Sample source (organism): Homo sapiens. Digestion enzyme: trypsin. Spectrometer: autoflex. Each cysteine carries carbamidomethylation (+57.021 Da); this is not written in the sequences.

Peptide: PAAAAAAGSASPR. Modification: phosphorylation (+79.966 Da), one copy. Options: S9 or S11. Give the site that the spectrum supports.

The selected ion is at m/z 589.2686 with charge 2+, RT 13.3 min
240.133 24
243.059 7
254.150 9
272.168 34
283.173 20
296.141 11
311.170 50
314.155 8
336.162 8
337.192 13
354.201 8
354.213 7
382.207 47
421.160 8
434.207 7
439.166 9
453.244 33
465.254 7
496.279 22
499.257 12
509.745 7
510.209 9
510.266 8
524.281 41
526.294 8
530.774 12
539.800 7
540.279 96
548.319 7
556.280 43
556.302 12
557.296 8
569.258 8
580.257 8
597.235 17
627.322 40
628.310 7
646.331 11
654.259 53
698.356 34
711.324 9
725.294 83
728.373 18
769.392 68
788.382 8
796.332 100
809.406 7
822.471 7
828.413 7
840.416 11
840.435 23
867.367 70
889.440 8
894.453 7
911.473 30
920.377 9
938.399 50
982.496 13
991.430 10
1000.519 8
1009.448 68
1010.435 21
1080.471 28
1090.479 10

The signal assigned to y3 at 439.166 and y4 at 510.209 is compatible with S11 and not with S9. The location is S11: PAAAAAAGSAS[+79.9663]PR.

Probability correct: 0.95
Assignments:
y2 +PR: 272.168
y3 +S[+79.9663]: 439.166
y4 +A: 510.209
y5 +S: 597.235
y6 +G: 654.259
y7 +A: 725.294
y8 +A: 796.332
y9 +A: 867.367
y10 +A: 938.399
y11 +A: 1009.448
y12 +A: 1080.471
b3 +PAA: 240.133
b4 +A: 311.170
b5 +A: 382.207
b6 +A: 453.244
b7 +A: 524.281
y3-H2O: 421.160
y5-H3PO4: 499.257
y6-H3PO4: 556.280
y7-H3PO4: 627.322
y8-H3PO4: 698.356
y9-H3PO4: 769.392
y10-H3PO4: 840.435
y11-H3PO4: 911.473
y11-H2O: 991.430
y12-H3PO4: 982.496
a5: 354.213
precursor-H3PO4²⁺: 540.279
precursor-H2O²⁺: 580.257